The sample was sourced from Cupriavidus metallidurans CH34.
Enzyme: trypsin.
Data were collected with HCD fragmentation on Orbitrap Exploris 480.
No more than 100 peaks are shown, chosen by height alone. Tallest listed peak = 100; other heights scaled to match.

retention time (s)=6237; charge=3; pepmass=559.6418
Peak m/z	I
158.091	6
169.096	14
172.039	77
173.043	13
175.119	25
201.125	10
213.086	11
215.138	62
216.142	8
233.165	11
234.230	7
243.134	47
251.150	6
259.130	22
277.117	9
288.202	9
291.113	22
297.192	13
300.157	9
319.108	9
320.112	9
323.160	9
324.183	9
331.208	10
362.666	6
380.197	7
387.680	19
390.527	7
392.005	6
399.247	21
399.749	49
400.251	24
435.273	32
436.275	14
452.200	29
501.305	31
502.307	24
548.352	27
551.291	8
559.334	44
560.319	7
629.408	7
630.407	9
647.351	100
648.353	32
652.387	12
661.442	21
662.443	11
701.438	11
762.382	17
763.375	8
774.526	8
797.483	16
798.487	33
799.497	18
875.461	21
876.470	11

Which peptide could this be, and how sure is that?
HIEHAGEELILFLR (99%)

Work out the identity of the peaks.
158.091 = y1-NH3+, 175.119 = y1+, 251.150 = b2+, 259.130 = b4++, 288.202 = y2+, 323.160 = b6++, 380.197 = b3+, 387.680 = b7++, 435.273 = y3+, 436.275 = y3+ iso1, 452.200 = b8++, 548.352 = y4+, 661.442 = y5+, 662.443 = y5+ iso1, 774.526 = y6+

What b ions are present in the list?
b2, b3, b4, b6, b7 and b8.

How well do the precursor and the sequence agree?
From the calculated m/z, 559.6421, an error of -0.6 ppm follows.

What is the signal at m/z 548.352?
The ion observed at m/z 548.352 is y4+. It represents the last 4 residues (LFLR), charge 1+.